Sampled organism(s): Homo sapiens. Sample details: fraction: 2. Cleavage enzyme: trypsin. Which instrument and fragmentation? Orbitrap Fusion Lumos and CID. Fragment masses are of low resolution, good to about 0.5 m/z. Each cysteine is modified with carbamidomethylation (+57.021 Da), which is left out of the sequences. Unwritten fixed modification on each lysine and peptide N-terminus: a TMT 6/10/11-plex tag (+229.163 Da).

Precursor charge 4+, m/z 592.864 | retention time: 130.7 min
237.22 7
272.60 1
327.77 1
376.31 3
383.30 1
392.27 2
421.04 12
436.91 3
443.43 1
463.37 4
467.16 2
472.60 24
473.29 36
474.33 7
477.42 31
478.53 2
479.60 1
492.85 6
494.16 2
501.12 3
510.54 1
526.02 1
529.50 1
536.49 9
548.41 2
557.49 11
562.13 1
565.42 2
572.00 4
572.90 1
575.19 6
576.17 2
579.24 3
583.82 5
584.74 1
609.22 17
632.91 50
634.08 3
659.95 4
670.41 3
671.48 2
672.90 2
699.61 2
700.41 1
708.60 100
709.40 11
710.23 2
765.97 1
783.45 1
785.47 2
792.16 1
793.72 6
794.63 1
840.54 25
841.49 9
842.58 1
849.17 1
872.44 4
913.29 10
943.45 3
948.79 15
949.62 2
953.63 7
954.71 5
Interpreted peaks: 708.60 is y11^2, 473.29 is y2, 477.42 is b7^2, 840.54 is b6, 472.60 is y11^3, 948.79 is b16^2, 421.04 is b6^2, 913.29 is b15^2, 841.49 is b6 13C, 474.33 is y2 13C, 237.22 is y2^2, 953.63 is b7, 793.72 is y13^2, 954.71 is b7 13C, 659.95 is y10^2, 670.41 is b4, 376.31 is y1, 565.42 is b9-18^2, 671.48 is b4 13C
Peptide call: IVEVLGIPPAHILDQAPK
Estimated confidence: 0.99
Modified residues: only the fixed ones
Formula: C105[13C]8H188N24[15N]2O28
Calculated mass: 2367.4295 Da
Matched intensity: 62%
Bonds covered: 8 of 17
Protein: Dual specificity tyrosine-phosphorylation-regulated kinase 1A (DYRK1A, Q13627)
Residues: 373-390
Taxon: Homo sapiens
Precursor neutral mass: 2367.427 Da